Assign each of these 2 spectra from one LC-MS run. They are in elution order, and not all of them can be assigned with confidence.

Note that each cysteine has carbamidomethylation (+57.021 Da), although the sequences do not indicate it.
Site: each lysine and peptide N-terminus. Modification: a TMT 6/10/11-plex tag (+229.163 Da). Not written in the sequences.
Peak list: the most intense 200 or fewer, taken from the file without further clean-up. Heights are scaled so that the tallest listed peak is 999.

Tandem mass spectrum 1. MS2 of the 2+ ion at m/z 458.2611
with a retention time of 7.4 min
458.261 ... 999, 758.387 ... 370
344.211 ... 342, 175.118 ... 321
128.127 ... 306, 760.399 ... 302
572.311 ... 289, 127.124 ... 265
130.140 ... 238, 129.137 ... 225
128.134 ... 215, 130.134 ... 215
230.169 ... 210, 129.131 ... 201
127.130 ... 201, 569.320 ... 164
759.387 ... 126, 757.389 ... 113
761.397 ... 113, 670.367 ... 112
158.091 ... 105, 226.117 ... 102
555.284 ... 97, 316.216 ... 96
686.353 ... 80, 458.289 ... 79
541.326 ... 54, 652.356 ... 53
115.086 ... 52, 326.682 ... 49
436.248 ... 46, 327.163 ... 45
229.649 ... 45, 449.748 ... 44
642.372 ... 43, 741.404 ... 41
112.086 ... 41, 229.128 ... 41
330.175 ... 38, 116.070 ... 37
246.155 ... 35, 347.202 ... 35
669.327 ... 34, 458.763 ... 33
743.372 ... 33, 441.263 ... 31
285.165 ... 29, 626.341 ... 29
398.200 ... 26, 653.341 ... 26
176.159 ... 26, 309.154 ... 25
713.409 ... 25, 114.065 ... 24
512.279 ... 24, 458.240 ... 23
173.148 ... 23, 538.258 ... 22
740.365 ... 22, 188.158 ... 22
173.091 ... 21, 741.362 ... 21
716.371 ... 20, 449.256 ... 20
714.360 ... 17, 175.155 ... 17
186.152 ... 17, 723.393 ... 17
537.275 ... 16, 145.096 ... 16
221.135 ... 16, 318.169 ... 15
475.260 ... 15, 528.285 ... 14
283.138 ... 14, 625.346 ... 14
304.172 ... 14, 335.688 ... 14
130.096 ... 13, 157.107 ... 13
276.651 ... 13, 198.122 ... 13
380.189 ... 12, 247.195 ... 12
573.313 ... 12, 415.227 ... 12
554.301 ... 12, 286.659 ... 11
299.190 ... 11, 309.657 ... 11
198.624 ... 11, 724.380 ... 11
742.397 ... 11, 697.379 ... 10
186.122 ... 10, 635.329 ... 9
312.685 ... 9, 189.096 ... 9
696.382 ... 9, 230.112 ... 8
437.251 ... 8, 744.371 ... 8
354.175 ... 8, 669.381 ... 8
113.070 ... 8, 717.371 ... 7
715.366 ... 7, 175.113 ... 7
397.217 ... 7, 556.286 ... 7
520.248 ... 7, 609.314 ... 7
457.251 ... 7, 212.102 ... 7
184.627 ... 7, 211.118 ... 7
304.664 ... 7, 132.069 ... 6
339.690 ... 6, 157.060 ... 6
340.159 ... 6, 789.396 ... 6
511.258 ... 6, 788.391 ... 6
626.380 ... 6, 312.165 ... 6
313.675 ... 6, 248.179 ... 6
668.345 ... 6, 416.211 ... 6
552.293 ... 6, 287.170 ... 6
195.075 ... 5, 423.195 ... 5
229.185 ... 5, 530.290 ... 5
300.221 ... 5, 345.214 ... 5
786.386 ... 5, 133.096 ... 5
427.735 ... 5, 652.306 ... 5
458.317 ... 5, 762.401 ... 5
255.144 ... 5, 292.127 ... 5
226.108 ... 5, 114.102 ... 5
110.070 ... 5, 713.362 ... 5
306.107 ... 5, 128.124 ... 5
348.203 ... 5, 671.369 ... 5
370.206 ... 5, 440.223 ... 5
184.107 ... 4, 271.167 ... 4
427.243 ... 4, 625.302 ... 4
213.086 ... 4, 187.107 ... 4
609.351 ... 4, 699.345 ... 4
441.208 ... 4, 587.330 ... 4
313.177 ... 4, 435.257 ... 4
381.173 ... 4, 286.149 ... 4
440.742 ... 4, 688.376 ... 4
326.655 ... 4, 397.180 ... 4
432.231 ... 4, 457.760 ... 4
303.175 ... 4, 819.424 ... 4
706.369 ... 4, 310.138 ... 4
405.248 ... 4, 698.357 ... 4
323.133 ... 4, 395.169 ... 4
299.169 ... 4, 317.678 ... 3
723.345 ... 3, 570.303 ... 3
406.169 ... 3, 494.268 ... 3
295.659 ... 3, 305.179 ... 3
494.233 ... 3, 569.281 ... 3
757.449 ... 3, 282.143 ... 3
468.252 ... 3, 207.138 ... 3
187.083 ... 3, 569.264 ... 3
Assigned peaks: nothing assigned
Potential peptides: no reliable match

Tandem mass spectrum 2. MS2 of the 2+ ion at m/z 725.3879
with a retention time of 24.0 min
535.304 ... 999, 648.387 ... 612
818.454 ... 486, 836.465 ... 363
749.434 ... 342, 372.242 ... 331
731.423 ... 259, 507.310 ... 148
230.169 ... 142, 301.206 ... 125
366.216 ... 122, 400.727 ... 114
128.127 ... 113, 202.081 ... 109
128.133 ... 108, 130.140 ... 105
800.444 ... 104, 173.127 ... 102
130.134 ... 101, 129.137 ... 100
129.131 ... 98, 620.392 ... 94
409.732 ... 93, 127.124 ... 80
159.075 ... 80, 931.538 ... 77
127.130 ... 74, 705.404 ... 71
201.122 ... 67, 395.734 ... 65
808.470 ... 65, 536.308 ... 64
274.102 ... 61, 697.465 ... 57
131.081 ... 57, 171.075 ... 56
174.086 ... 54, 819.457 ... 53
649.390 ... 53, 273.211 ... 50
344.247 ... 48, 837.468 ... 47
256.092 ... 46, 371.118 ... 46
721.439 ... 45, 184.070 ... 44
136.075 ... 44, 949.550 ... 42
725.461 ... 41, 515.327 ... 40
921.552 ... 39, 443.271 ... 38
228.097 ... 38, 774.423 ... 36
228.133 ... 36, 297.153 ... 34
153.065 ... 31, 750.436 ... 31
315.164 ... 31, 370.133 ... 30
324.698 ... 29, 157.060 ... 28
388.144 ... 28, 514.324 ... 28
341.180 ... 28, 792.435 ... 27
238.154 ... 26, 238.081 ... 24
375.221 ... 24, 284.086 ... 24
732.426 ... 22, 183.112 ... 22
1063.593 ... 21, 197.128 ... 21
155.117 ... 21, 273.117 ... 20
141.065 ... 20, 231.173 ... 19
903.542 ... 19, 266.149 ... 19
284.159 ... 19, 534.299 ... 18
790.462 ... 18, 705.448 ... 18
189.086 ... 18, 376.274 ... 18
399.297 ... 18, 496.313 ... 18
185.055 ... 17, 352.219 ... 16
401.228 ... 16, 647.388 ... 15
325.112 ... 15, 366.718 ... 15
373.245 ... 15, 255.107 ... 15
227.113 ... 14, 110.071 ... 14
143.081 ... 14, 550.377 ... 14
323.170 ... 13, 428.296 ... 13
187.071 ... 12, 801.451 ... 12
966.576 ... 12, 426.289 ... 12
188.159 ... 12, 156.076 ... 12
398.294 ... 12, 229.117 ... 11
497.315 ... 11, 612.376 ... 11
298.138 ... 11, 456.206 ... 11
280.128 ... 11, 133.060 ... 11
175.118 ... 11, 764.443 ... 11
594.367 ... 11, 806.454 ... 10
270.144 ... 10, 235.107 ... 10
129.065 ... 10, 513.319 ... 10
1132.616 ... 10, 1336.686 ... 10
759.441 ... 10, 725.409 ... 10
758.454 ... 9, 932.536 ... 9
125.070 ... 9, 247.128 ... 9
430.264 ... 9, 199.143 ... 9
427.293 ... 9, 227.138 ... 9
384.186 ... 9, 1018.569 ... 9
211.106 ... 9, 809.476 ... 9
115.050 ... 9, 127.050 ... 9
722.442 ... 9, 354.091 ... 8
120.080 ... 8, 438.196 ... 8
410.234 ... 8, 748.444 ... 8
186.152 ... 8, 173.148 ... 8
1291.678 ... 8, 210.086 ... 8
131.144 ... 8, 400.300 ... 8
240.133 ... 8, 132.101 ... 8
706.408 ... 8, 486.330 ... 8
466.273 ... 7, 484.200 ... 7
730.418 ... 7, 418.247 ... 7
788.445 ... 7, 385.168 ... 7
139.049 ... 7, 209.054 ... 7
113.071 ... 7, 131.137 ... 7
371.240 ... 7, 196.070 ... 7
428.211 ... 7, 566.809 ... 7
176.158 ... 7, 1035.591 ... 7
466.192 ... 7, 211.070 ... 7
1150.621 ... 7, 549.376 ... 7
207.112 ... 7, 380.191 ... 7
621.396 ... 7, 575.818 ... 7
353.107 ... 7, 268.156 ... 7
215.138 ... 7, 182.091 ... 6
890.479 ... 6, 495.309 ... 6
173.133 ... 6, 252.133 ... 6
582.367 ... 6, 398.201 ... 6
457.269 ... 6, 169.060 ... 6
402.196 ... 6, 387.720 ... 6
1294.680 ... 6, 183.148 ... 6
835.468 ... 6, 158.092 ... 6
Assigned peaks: nothing assigned
Potential peptides: no reliable match

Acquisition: They suggest casein labelled with tandem mass tags (TMT) and measured in four runs, possibly as a method or standard test. The digest was prepared with trypsin. Fragment ions were generated by HCD.